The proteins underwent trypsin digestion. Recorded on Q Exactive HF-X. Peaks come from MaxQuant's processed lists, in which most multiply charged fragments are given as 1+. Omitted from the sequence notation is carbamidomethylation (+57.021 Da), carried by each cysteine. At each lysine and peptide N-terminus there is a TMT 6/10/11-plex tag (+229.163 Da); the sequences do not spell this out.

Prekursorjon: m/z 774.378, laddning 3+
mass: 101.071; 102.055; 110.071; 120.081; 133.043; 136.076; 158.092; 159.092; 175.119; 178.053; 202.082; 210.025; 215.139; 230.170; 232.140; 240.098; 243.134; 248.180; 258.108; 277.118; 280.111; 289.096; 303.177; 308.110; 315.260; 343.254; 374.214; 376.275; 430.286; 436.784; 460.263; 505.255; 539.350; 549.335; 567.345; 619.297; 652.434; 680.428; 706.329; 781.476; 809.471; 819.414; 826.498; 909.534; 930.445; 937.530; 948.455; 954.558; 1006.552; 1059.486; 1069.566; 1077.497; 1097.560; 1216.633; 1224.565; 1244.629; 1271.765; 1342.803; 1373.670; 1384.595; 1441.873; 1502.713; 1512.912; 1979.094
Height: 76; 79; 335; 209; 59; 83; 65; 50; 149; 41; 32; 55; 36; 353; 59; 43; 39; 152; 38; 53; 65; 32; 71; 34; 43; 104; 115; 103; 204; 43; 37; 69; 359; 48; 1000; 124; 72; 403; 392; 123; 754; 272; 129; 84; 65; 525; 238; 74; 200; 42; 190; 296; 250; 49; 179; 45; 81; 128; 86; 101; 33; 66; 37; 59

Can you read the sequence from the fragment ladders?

The precursor is at m/z 774.378, its charge is 3+, and its neutral mass is 2320.112 Da.

The y series goes from the C-terminus, and its starting value is water plus a proton (19.018):
y1 175.119: +156.101 = R
y2 232.140: +57.021 = G
y3 303.177: +71.037 = A
y4 374.214: +71.037 = A
y5 505.255: +131.041 = M
y6 619.297: +114.042 = N
y7 706.329: +87.032 = S
y8 819.414: +113.085 = L/I
y9 948.455: +129.041 = E
y10 1077.497: +129.042 = E
y11 1224.565: +147.068 = F
y12 1384.595: +160.030 = C(+57.02)
Subtract the last y ion from the whole peptide (MH+): 936.52 = a gap of unknown composition

The b series goes from the N-terminus, and its starting value is a proton (1.007):
b1 343.254: +342.247 = L/I with the terminal +229.16
b2 430.286: +87.032 = S
b3 567.345: +137.059 = H
b4 680.428: +113.083 = L/I
b5 809.471: +129.043 = E
b6 937.530: +128.059 = Q
b7 1097.560: +160.030 = C(+57.02)
b8 1244.629: +147.069 = F
b9 1373.670: +129.041 = E
b10 1502.713: +129.043 = E

We match the spectrum to ISHLEQCFEELSNMAAGR, calculated mass 2320.114 Da. The ladders do not distinguish L from I.

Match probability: 99%
Fragment annotation:
* 101.071 = imm Q
* 102.055 = imm E
* 110.071 = imm H
* 120.081 = imm F
* 133.043 = imm C(cam)
* 158.092 = y1-NH3
* 175.119 = y1
* 202.082 = internal SN
* 215.139 = internal LE-CO
* 230.170 = tag ion
* 232.140 = y2
* 240.098 = internal EQ-H2O
* 243.134 = internal LE
* 258.108 = internal EQ
* 277.118 = internal FE
* 289.096 = internal QC
* 303.177 = y3
* 315.260 = a1
* 343.254 = b1
* 374.214 = y4
* 430.286 = b2
* 460.263 = b6-H2O 2+
* 505.255 = y5
* 539.350 = a3
* 549.335 = b3-H2O
* 567.345 = b3
* 619.297 = y6
* 652.434 = a4
* 680.428 = b4
* 706.329 = y7
* 781.476 = a5
* 809.471 = b5
* 819.414 = y8
* 909.534 = a6
* 930.445 = y9-H2O
* 937.530 = b6
* 948.455 = y9
* 1059.486 = y10-H2O
* 1069.566 = a7
* 1077.497 = y10
* 1097.560 = b7
* 1216.633 = a8
* 1224.565 = y11
* 1244.629 = b8
* 1373.670 = b9
* 1384.595 = y12
* 1502.713 = b10